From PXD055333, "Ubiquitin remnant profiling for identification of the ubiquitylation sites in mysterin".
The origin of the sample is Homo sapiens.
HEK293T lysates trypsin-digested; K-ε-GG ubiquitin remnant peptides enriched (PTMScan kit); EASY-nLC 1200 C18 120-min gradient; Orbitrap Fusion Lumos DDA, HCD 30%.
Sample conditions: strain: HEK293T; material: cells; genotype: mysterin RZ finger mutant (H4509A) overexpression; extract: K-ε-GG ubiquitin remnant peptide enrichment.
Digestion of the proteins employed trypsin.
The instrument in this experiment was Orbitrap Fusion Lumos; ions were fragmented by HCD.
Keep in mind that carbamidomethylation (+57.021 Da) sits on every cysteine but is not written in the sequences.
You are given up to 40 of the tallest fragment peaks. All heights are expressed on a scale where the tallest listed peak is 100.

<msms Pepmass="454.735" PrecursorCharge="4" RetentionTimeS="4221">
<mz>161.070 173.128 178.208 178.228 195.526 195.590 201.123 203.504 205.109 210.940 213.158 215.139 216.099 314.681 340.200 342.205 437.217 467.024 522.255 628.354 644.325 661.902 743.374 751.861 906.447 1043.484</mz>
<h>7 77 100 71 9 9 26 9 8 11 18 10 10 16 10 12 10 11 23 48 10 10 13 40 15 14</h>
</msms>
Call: SLLSQMLHYDPNK(gg)R (99%)
Mods: a diglycine remnant of ubiquitin on K13; Theoretical neutral mass: 1814.9098 Da; Intensity explained: 49%; Protein match: Cyclin-dependent kinase 2 (CDK2, P24941); Location: 261-274
Peak labels:
m/z 628.354: y4
m/z 314.681: y4(2+)
m/z 743.374: y5
m/z 906.447: y6
m/z 1043.484: y7
m/z 522.255: y7(2+)
m/z 644.325: y9(2+)
m/z 751.861: y11(2+)
m/z 201.123: b2
m/z 173.128: a2
m/z 216.099: internal SQ